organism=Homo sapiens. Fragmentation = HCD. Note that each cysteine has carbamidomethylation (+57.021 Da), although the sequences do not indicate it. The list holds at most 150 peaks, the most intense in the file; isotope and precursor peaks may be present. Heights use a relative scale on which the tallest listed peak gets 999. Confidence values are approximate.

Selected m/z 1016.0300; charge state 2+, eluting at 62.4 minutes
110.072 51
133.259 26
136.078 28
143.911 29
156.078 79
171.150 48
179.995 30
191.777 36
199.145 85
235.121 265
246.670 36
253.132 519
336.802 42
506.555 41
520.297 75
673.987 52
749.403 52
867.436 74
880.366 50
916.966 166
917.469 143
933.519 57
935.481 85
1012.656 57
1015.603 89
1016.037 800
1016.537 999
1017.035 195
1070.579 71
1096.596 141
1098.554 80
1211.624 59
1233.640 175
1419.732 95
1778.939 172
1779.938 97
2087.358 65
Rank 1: VVVGGAEWHYIATQGPLPH [confident]
Molecular formula: C95H139N25O25; Error: +4.0 ppm; Share of listed intensity explained: 88%; Order taken from the database: G4-E7, T13-Q14, G15-L17
Ion assignments:
110.072	immonium H
136.078	immonium Y
156.078	y1
171.150	a2
199.145	b2
235.121	y2-18
253.132	y2
520.297	y5
749.403	y7
867.436	y16^2
916.966	y17^2
917.469	y17^2 iso1
933.519	y9
935.481	b9
1016.037	parent^2
1016.537	parent^2 iso1
1017.035	parent^2 iso2
1096.596	y10
1098.554	b10
1211.624	b11
1233.640	y11
1419.732	y12
1778.939	b17
1779.938	b17 iso1